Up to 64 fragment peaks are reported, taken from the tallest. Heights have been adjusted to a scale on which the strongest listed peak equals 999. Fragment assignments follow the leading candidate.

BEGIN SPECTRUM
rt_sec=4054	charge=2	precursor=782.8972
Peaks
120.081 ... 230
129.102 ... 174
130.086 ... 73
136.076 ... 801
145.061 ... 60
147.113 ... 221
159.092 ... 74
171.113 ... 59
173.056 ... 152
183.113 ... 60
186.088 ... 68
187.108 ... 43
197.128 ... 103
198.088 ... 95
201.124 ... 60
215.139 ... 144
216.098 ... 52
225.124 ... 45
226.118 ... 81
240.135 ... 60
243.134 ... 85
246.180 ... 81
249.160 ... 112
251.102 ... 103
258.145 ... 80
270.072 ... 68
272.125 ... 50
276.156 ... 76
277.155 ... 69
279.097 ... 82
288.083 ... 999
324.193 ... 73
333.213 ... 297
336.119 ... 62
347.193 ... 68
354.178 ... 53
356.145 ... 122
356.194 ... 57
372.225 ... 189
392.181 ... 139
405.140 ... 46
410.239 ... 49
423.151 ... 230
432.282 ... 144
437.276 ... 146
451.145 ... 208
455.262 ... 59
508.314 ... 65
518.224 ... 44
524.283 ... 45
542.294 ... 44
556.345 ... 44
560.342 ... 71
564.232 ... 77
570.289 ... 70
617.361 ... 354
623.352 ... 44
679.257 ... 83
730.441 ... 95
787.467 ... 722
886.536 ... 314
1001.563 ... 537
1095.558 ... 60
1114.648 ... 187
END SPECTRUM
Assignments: 147.11 (y1 +K); 246.18 (y2 +V); 333.21 (y3 +S); 432.28 (y4 +V); 560.34 (y5 +Q); 617.36 (y6 +G); 730.44 (y7 +I); 787.47 (y8 +G); 886.54 (y9 +V); 1001.56 (y10 +D); 1114.65 (y11 +L); 173.06 (b2 +N[+0.9840]G); 288.08 (b3 +D); 451.15 (b4 +Y); 564.23 (b5 +L); 679.26 (b6 +D); 129.10 (y1-18); 130.09 (y1-17); 270.07 (b3-18); 145.06 (a2); 423.15 (a4); 171.11 (internal GI); 186.09 (internal GQ); 187.11 (internal VS); 249.16 (internal YL-28); 251.10 (internal DY-28); 272.13 (internal DVG); 277.16 (internal YL); 279.10 (internal DY); 336.12 (internal GDY); 356.19 (internal GIGQ); 392.18 (internal DYL); 136.08 (imm(Y))
Candidate: N[+0.9840]GDYLDVGIGQVSVK - high
Elemental formula: C68H109N17O25; Explained intensity: 73%; Backbone bonds with an ion: 13 of 14; Protein: Triacylglycerol hydrolase DDHD2 (DDHD2, O94830); Species: Homo sapiens; Neutral mass: 1563.780 Da; Residues the ladder does not order: N1-G2

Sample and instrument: Species sampled: Homo sapiens. Experimental condition: clinical group: histologically normal; time: adult; material: frontal cortex; extract: basic reversed-phase peptide fractionation; method: basic reversed-phase fractionation, LTQ Orbitrap Elite; fraction: 06. Protease used: trypsin. Note that fragmentation was by HCD.